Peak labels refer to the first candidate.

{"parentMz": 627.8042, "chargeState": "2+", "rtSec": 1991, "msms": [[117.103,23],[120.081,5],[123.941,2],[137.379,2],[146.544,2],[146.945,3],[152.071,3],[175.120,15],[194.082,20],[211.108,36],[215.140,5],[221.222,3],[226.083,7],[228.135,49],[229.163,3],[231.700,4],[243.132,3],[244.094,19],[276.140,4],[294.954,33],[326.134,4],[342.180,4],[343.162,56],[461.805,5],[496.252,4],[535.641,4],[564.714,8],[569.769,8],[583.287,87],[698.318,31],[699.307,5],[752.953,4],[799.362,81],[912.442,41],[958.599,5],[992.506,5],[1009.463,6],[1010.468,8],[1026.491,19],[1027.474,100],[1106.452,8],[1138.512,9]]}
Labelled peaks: imm. F (120.08), y1 (175.12), b2-17 (211.11), IT internal (215.14), b2 (228.14), QN[+0.9840] internal (244.09), b3-17 (326.13), b3 (343.16), y4 (496.25), y5 (583.29), y6 (698.32), y7 (799.36), y8 (912.44), y9-18 (1009.46), y9 (1027.47), y10-17 (1138.51)
Ranking:
1. VQN[+0.9840]ITDSSFSR, 0.99
Mods: deamidation on N3
Chemical formula: C52H83N15O21
Calculated mass: 1253.5888 Da
Precursor error: +4.0 ppm
Bonds covered: 7 of 10
Protein: AN1-type zinc finger protein 4 (ZFAND4, Q86XD8)
Protein's organism: Homo sapiens
Precursor neutral mass: 1253.594 Da
Residues whose order the peaks leave open: V1-Q2, S8-S10

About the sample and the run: This sample is of Homo sapiens origin. MS2 fragmentation method: HCD.